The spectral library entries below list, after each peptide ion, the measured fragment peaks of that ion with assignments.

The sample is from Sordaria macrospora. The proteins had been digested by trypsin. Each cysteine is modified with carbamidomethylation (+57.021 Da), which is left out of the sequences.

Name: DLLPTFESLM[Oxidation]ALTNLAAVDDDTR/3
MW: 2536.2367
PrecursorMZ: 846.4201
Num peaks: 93
175.118 4 y1
181.097 3 PT-18 internal
183.112 1
185.128 2 AL internal
199.108 5 PT internal
200.140 3 NL-28 internal
201.123 52 a2
216.099 6 TN internal
228.134 3 NL internal
229.118 70 b2
249.123 1 TF internal
259.139 2 y2-17
261.127 1 LM[Oxidation] internal
268.165 1
276.166 49 y2
284.160 1
297.180 1
299.170 1 NLA internal
301.840 1
328.164 3 PTF-18 internal
329.180 5 LTN internal
332.164 2 LM[Oxidation]A internal
342.201 14 b3
346.177 3 PTF internal
382.210 1
391.194 8 y3
415.199 1
447.214 3
457.206 1
475.221 14 PTFE internal
503.749 1
504.248 2
506.219 16 y4
530.229 1
532.275 2
544.240 1
562.246 2 PTFES internal
602.790 1
604.217 1 y5-17
615.306 1
621.247 31 y5
633.327 1
639.319 2
643.326 1 y12-18(2+)
657.329 7
668.339 6
675.331 6 PTFESL internal
720.315 40 y6
724.876 2
730.378 1
758.363 2
791.353 78 y7
804.353 2
822.367 12
860.452 2
862.390 100 y8
875.395 2
876.385 1
893.413 17
934.531 3
942.488 2
975.476 21 y9
979.479 1
988.489 4
1006.492 11
1007.483 7
1072.501 3 y10-17
1073.486 2
1089.524 37 y10
1091.506 2
1099.012 1
1107.515 2
1107.538 3
1121.524 1
1136.552 3
1164.540 2
1173.557 2 y11-17
1174.528 1
1190.567 31 y11
1204.552 3
1221.576 6
1234.585 6 b11
1237.613 2
1271.642 2
1286.640 2 y12-17
1303.632 10 y12
1334.665 34
1356.696 2 y13-18
1357.658 1 y13-17
1374.662 10 y13
1457.702 2
1521.708 4 y14
1658.816 2 b15-17
Confidence: 99%

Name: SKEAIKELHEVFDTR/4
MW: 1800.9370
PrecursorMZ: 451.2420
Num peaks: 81
129.102 50
136.075 6
147.112 1
157.133 2
158.092 3 y1-17
171.112 2
173.092 3 b3(2+)
175.119 8 y1
183.113 3
198.123 3 b2-18
199.108 2 b2-17
201.087 2 EA internal
201.123 5 EV-28 internal
216.134 10 b2
229.118 1 EV internal
232.140 3
240.134 2
251.152 4 LH internal
259.140 4 y2-17
262.151 3
263.103 2 FD internal
267.109 2 HE internal
269.635 2 y4(2+)
276.166 100 y2
286.139 1
299.105 30
327.101 4
327.165 3 b3-18
337.200 1
345.177 4 b3
357.178 3
362.181 2 ELH-18 internal
371.226 2 IKE internal
375.235 6
379.880 1
380.190 4 ELH internal
388.223 1
391.193 15 y3
396.122 3
398.202 2 b4-18
402.223 1
413.238 2
416.213 10 b4
422.567 1
439.740 2
466.748 1
488.317 5
491.230 1
501.299 2 a5
508.284 4 KELH internal
509.227 1
519.292 1
523.937 2
529.297 6 b5
538.262 34 y4
553.292 1
564.278 3 y9-18(2+)
575.351 30
583.815 1
619.322 1 y5-18
621.366 1
628.270 2
637.330 30 y5
667.391 1
684.388 1
688.390 1
692.401 4
736.390 2
738.413 1
766.374 16 y6
793.448 3
803.435 2
821.453 8
903.429 9 y7
950.491 2
998.482 3
1008.578 13 a9
1036.579 26 b9
1165.621 21 b10
1236.696 6
1801.940 12 prec
Confidence: 98%

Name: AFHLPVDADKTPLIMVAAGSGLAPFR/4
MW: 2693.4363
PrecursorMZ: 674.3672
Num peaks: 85
211.144 11 LP internal
217.134 2 IM-28 internal
223.156 2 HL-28 internal
231.116 3 MV internal
245.130 3 IM internal
251.150 4 HL internal
258.145 1 SGL internal
262.155 1
285.134 1 FH internal
301.838 3
322.185 1 y2
324.228 6 PLI internal
338.161 4 b3-18
356.171 41 b3
358.208 1
393.715 1 y8-18(2+)
402.213 14 y3-17
419.239 34 y3
429.239 1 y9-18(2+)
439.232 1
441.262 7 a4
455.265 2 PLIM internal
469.254 42 b4
473.250 2 y4-17
490.276 41 y4
498.217 1 PVDAD internal
550.959 1
583.645 1 b16(3+)
598.311 1 b11(2+)
603.360 20 y5
607.328 5 b17(3+)
626.308 2
643.353 1 y6-17
660.381 47 y6
665.378 5 b6
689.382 3
689.873 1
691.339 2
694.367 4 b13-18(2+)
716.390 1
729.385 1
739.388 1
746.416 2
747.412 34 y7
760.908 2
780.397 5 b7
786.423 10 y8-18
787.946 2
804.436 100 y8
811.458 2
811.937 2
825.940 7
851.436 7 b8
857.458 6 y9-18
858.432 2
874.968 2 b16(2+)
875.471 54 y9
928.500 7 y10-18
946.509 36 y10
966.470 11 b9
1027.561 2 y11-18
1032.562 5
1045.562 6
1050.578 7
1094.568 3 b10
1159.582 3 y12-17
1163.610 5
1176.624 1 y12
1177.586 1 b11-18
1181.622 16
1195.586 1
1196.600 2
1280.680 2
1281.696 2
1295.688 2
1308.648 1
1326.633 2
1405.746 29 b13
1490.820 11
1500.820 19 b14-18
1518.826 85 b14
1536.778 10
1614.494 2
1631.862 18 b15-18
1649.870 69 b15
Confidence: 99%

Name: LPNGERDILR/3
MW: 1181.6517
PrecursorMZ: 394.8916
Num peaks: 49
84.081 1
86.097 64 imm. L/I
110.072 1
112.087 2 imm. R-17
115.087 4
129.102 4
136.076 5
157.134 2
158.092 3 y1-17
167.081 2
175.119 21 y1
183.148 4 a2
184.108 3 PN-28 internal
196.739 2
207.112 1
211.145 2 b2
212.103 4 PN internal
244.164 1
271.177 2 y2-17
274.187 2
288.202 4 y2
336.710 3 y5(2+)
351.521 5
357.195 20 y9(3+)
401.286 13 y3
429.742 14 y7(2+)
469.244 1
469.736 2
478.251 9 y8-17(2+)
492.250 1
516.313 3 y4
518.262 2
526.283 4 y9-18(2+)
526.777 9 y9-17(2+)
535.291 100 y9(2+)
572.244 3
604.350 1
652.270 2
655.383 1 y5-17
669.298 8 PNGERD internal
782.375 2 b7
798.412 3
816.433 1
841.445 3 y7-17
867.456 2
895.467 6 b8
912.494 1
955.493 5 y8-17
972.520 81 y8
Confidence: 99%

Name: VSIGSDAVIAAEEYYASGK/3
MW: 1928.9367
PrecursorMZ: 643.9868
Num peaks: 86
136.072 49
143.082 13 AA internal
147.113 12 y1
157.133 9
159.091 4
159.113 13 a2
171.113 5 IG internal
173.092 12 y4-17(2+)
173.129 4
175.119 4
179.915 3
186.123 5 y2-18
187.107 22 b2
195.077 2
199.180 2
201.087 15 AE internal
204.134 22 y2
219.150 3
235.109 3 YA internal
240.135 3 SIG-18 internal
241.083 4 EE-18 internal
247.145 5
254.680 3
258.146 3 SIG internal
259.092 6 EE internal
272.123 6 AAE internal
280.516 2
282.181 12 b3-18
286.141 5 DAV internal
291.165 60 y3
293.113 4 EY internal
299.137 4 YY-28 internal
327.131 5 YY internal
330.128 6 AEE internal
344.192 5 y4-18
355.163 3
362.203 54 y4
369.248 7
373.172 10 IGSD internal
400.148 3
401.164 4 AAEE internal
403.675 4
412.183 4
422.154 4 EEY internal
426.194 4
430.193 14
442.192 5
493.192 5 AEEY internal
496.201 11
498.259 4
499.214 3
507.248 4
513.228 37
525.266 58 y5
543.277 7
567.201 4
584.301 6
595.274 15
602.316 7 a7
612.299 73 b7-18
630.313 32 b7
642.340 4
661.240 19
688.328 72 y6
694.340 5
701.390 4
711.362 35 b8-18
725.379 6
729.377 45 b8
740.477 4
796.407 6
797.356 7
799.358 13 y7-18
817.371 82 y7
824.445 7 b9-18
842.456 15 b9
911.454 5
928.405 19 y8-18
946.413 76 y8
957.820 4
1017.452 100 y9
1070.482 5 y10-18
1088.491 90 y10
1201.552 35
1492.831 5
1615.025 5
Confidence: 99%